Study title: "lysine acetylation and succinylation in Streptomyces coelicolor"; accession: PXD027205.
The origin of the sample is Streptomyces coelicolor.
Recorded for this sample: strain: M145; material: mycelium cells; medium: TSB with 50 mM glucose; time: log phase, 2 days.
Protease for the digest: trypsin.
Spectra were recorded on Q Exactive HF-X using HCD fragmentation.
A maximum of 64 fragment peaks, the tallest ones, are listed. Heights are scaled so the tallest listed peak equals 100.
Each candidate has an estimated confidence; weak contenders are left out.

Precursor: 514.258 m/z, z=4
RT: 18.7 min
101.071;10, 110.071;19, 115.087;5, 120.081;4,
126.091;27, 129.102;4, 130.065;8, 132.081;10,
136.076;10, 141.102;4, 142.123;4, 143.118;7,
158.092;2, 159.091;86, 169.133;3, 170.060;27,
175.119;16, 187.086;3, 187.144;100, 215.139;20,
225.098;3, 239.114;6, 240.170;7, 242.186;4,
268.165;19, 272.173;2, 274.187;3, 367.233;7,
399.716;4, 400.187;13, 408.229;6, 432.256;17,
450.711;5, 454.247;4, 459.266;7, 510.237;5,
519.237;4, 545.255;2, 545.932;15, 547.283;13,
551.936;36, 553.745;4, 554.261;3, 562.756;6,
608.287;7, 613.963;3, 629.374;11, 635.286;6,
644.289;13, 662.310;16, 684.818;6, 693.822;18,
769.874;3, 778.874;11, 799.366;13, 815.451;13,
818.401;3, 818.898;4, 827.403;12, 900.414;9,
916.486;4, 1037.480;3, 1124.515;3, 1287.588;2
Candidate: TLWPK(ac)VYSHTHDDGTVR 99%
Calculated monoisotopic mass: 2053.0017 Da; Species: Streptomyces coelicolor; Residues whose order the peaks leave open: T1-L2, G14-T15
Matched peaks:
ion	m/z
immonium H	110.071
immonium K(ac)-NH3	126.091
immonium Y	136.076
immonium K(ac)	143.118
y1-NH3	158.092
immonium W	159.091
y1	175.119
a2	187.144
b2	215.139
internal SH	225.098
internal HT	239.114
internal PK(ac)-CO	240.170
internal PK(ac)	268.165
y2	274.187
internal PK(ac)V	367.233
y7++	400.187
y4	432.256
y8++	450.711
internal WPK(ac)	454.247
y9-H2O++	510.237
y9++	519.237
y5	547.283
y14+++	551.936
y10-H2O++	553.745
y10++	562.756
y15+++	613.963
y11-H2O++	635.286
y11++	644.289
y6	662.310
y12-H2O++	684.818
y12++	693.822
y13-H2O++	769.874
y13++	778.874
y7	799.366
y14-H2O++	818.401
y14-H2O++ isotope	818.898
y14++	827.403
y8	900.414
y9	1037.480
y10	1124.515